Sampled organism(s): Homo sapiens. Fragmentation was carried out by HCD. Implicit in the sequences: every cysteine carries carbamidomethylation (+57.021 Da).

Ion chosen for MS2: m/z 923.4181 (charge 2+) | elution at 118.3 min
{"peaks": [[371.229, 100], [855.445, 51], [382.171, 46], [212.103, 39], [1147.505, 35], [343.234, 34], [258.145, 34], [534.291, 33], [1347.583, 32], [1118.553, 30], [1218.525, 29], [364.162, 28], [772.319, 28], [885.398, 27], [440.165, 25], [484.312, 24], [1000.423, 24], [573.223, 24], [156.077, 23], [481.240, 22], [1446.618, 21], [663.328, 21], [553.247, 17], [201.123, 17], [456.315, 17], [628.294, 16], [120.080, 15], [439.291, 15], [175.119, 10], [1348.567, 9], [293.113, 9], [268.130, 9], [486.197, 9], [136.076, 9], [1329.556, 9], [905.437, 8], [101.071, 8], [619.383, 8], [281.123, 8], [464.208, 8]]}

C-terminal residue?
Histidine, H.

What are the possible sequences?
NPSTVEAFDLAQSNSEH (confident, 99%)

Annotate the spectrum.
imm(Q): 101.071
imm(F): 120.080
y1: 156.077
internal TV: 201.123
b2: 212.103
b3-18: 281.123
b4-18: 382.171
b5-18: 481.240
y4: 486.197
y5: 573.223
b6: 628.294
y7: 772.319
y8: 885.398
y9: 1000.423
y10: 1147.505
y11: 1218.525
y12-18: 1329.556
y12: 1347.583

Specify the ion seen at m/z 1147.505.
What appears at m/z 1147.505 is y10, namely the last 10 residues (FDLAQSNSEH), charge 1+.

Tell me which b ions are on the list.
b2 and b6.

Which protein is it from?
Phosphoribosylformylglycinamidine synthase (PFAS, O15067), residues 213 to 229.